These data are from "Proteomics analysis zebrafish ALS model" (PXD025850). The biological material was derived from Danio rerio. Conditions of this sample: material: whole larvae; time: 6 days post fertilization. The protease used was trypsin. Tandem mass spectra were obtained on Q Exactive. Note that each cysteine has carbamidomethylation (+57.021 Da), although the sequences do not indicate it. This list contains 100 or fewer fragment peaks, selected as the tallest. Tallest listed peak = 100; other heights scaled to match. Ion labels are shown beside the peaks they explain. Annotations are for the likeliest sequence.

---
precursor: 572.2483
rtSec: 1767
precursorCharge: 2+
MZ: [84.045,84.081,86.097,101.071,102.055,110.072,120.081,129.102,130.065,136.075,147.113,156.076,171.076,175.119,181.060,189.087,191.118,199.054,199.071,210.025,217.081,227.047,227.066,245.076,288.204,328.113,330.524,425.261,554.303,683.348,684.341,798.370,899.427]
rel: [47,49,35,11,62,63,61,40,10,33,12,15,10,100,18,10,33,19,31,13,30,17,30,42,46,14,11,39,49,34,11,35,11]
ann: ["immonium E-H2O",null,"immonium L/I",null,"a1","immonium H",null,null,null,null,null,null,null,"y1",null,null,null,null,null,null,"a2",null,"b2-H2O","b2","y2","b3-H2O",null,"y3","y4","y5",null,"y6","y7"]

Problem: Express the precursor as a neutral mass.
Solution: Mass (neutral) 1142.482 Da, computed as (m/z − 1.00728) × 2.

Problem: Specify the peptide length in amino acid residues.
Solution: Peptide length = 9 residues.

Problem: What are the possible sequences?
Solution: {"EDTDEEHLR": "very strong, 99%"}

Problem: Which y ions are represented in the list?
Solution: y1, y2, y3, y4, y5, y6 and y7.

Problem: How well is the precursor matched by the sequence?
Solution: theoretical_mz=572.2493; error=-1.7 ppm.

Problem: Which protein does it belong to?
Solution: Heterogeneous nuclear ribonucleoprotein A1a isoform X1 (hnrnpa1a, A0A8M9QHJ0), residues 138 to 146.